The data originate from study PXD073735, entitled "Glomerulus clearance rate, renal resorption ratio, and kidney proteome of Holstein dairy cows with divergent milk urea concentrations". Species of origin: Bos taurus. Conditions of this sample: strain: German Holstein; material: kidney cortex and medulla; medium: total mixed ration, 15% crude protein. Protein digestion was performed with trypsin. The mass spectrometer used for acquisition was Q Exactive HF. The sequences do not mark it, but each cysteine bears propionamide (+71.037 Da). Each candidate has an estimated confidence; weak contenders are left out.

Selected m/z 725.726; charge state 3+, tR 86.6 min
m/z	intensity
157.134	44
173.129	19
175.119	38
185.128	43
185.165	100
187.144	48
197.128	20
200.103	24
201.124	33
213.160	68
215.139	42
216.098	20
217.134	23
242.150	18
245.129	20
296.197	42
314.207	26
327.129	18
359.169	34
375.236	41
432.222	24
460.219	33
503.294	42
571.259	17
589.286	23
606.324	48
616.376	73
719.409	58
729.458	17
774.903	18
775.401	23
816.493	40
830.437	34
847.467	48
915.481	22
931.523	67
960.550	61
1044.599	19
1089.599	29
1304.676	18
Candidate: IVTIAEPFNTELQLW[Dioxidation]QIK
Confidence: 85%
Alternative assignments: nothing close
Theoretical neutral mass: 2174.1623 Da; Share of listed intensity explained: 45%; Backbone bonds with an ion: 9 of 17; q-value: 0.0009; From protein: Glutamyl aminopeptidase (ENPEP, Q32LQ0); Residues: 893-910; Observed mass: 2174.156 Da; Residues whose order the peaks leave open: I1-V2, I4-E6, P7-F8, N9-T10, W15-K18
Annotation: 185.17 -> a2 | 213.16 -> b2 | 960.55 -> y7 | 719.41 -> y5 | 606.32 -> y4 | 847.47 -> y6 | 296.20 -> b3-H2O | 830.44 -> y6-NH3 | 359.17 -> internal PFN | 460.22 -> internal QLW[Dioxidation] | 1089.60 -> y8 | 314.21 -> b3 | 775.40 -> y12++ isotope | 774.90 -> y12++ | 1304.68 -> y10